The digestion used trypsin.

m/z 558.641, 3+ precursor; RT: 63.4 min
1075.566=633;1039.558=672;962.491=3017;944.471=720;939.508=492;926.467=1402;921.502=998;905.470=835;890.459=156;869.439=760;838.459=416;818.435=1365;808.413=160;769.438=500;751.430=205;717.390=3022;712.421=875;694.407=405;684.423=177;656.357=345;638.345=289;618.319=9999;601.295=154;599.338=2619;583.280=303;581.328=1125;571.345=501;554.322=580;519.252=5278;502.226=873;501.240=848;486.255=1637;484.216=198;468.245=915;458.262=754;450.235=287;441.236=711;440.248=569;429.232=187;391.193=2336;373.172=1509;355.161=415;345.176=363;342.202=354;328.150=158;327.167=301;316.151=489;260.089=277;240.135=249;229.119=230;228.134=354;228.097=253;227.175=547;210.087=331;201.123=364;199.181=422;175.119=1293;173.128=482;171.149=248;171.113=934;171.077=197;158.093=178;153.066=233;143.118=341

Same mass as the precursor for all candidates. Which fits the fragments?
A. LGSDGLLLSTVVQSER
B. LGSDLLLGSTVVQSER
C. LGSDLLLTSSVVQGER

Choice B (LGSDLLLGSTVVQSER). Series b and y, matched ions: 11 for A, 15 for B and 8 for C.

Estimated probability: 0.99
Peaks accounted for: y(5)+ (618.319), y(4)+ (519.252), y(6)+ (717.390), y(9)+ (962.491), b(6)+ (599.338), y(3)+ (391.193), b(5)+ (486.255), b(4)+ (373.172), y(7)+ (818.435), y(1)+ (175.119), b(6)-H2O+ (581.328), b(2)+ (171.113), b(5)-H2O+ (468.245), b(7)+ (712.421), y(4)-NH3+ (502.226), y(4)-H2O+ (501.240), y(8)+ (905.470), a(5)+ (458.262), y(9)-H2O+ (944.471), y(10)+ (1075.566), int LL (227.175), a(6)+ (571.345), b(8)+ (769.438), b(10)-H2O+ (939.508), int SDL (316.151), int TV-CO (173.128), int LL-CO (199.181), b(9)-H2O+ (838.459), b(4)-H2O+ (355.161), b(7)-H2O+ (694.407), int TV (201.123), a(4)+ (345.176), int VQ (228.134), int DLL (342.202), a(2)+ (143.118), int GSD (260.089), b(3)-H2O+ (240.135), int DL (229.119), b(8)-H2O+ (751.430), int SDLL (429.232), y(1)-NH3+ (158.093), a(7)+ (684.423), y(5)-NH3+ (601.295)